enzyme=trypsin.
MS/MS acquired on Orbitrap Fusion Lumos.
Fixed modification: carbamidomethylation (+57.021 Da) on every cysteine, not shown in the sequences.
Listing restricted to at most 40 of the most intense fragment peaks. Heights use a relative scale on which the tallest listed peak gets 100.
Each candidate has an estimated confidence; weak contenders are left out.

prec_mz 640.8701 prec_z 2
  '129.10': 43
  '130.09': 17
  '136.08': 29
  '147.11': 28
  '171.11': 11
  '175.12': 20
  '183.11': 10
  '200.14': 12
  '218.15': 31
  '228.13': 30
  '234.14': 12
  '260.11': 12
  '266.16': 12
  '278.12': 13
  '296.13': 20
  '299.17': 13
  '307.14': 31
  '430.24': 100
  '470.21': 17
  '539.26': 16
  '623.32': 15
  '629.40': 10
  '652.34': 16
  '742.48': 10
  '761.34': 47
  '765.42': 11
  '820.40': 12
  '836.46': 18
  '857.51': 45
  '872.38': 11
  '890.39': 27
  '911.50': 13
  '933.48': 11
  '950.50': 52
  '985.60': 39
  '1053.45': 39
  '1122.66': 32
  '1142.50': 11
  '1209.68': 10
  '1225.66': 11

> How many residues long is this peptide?
The peptide is 12 residues long.

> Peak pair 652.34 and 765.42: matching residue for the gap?
It works out to 113.08, which fits leucine or isoleucine (L/I) (residue mass 113.08).

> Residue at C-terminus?
The residue is lysine (K).

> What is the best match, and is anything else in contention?
1) ASHKDILANIAK (confident, 99%)

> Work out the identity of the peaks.
* 147.11 = y1
* 218.15 = y2
* 629.40 = y6
* 742.48 = y7
* 857.51 = y8
* 985.60 = y9
* 1122.66 = y10
* 1209.68 = y11
* 296.13 = b3
* 539.26 = b5
* 652.34 = b6
* 765.42 = b7
* 836.46 = b8
* 950.50 = b9
* 129.10 = y1-H2O
* 130.09 = y1-NH3
* 200.14 = y2-H2O
* 278.12 = b3-H2O
* 933.48 = b9-NH3
* 228.13 = int(NI)
* 266.16 = int(HK)
* 299.17 = int(LAN)

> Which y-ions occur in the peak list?
y1, y2, y6, y7, y8, y9, y10 and y11.

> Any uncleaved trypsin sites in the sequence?
The number of missed sites is 1: after K4.

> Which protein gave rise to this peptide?
ATP synthase subunit alpha (g.31398, A0A1B6FR19, Cuerna arida), residues 532 to 543 (not unique: other genes encoding it, 1).

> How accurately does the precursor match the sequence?
Since the calculated m/z is 640.8697, the error works out to +0.6 ppm.